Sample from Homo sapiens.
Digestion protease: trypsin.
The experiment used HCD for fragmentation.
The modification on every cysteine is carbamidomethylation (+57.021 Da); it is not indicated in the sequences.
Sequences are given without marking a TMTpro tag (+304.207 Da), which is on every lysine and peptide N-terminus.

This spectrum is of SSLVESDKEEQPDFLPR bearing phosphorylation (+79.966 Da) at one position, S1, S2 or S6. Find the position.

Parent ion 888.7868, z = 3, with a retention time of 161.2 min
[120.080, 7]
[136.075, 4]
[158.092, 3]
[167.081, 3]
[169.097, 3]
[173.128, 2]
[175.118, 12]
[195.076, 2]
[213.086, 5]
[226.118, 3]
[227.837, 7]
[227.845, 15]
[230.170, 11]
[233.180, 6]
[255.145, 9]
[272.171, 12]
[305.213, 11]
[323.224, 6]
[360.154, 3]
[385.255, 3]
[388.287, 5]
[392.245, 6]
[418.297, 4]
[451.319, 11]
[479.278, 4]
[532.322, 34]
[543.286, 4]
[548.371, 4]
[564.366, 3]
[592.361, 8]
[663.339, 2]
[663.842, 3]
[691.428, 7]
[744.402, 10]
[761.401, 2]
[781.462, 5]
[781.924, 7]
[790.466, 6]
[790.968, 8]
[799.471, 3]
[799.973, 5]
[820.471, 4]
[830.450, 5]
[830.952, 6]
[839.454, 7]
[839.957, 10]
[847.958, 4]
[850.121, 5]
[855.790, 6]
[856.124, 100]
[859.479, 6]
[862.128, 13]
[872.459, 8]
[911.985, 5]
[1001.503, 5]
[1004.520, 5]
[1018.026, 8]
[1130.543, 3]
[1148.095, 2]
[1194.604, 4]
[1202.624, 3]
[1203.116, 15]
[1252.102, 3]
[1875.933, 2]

SSLVES(ph)DKEEQPDFLPR, modified at S6. The assignment to S6 agrees with b2 at 479.278, b3 at 592.361 and b4 at 691.428, while the assignment to S2 does not. The modification must be on S6, not on S1, to fit b1 at 392.245, b3 at 592.361 and b4 at 691.428.

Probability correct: 99%
Fragment assignments:
856.12 → p-H3PO4 3+
532.32 → y4
175.12 → y1
272.17 → y2
305.21 → tag ion
744.40 → y6
255.15 → y2-NH3
1018.03 → b13-H3PO4 2+
592.36 → b3
872.46 → y7
120.08 → imm F
781.92 → y10 2+
691.43 → b4
392.25 → b1
1004.52 → b7-H3PO4
213.09 → internal PD
1001.50 → y8
911.99 → b11-H3PO4 2+
479.28 → b2
820.47 → b5
847.96 → b10-H3PO4 2+
1130.54 → y9
360.15 → internal PDF
226.12 → internal QP
385.26 → y3
564.37 → a3
158.09 → y1-NH3
1875.93 → y13-H3PO4
1148.10 → b15-H3PO4 2+